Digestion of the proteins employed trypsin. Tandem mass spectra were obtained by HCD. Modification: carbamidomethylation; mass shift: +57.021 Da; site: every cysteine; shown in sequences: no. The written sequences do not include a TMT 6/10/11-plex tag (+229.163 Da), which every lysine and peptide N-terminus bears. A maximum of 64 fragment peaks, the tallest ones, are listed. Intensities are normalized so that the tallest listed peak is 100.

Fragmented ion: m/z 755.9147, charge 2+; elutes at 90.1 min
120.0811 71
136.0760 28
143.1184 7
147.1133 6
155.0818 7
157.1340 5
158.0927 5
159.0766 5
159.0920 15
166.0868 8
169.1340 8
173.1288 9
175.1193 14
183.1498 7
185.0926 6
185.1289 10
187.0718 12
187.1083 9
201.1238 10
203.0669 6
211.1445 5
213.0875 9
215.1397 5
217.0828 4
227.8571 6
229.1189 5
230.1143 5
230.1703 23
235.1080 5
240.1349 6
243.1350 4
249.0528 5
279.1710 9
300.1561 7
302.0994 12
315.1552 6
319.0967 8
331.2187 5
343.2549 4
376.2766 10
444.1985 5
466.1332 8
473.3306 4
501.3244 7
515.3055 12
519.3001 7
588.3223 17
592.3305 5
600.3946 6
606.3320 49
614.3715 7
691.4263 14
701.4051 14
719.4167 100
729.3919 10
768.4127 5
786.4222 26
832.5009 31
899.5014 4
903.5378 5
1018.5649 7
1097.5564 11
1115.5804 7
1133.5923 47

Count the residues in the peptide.
12 residues long.

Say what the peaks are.
y1 (166.0868); y2 (279.1710); b1 (331.2187); b3 (519.3001); b4 (606.3320); b5 (719.4167); b6 (832.5009); b7 (903.5378); b8 (1018.5649); b9 (1133.5923); b4-H2O (588.3223); b5-H2O (701.4051); b9-H2O (1115.5804); internal IA-CO (157.1340); internal AD-CO (159.0766); internal SI-CO (173.1288); internal IA (185.1289); internal AD (187.0718); internal SI (201.1238); internal IAD (300.1561); internal ADD (302.0994); imm F (120.0811); intact tag (230.1703)

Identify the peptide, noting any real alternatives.
TSTSIIADDVLF
Posterior probability: 0.99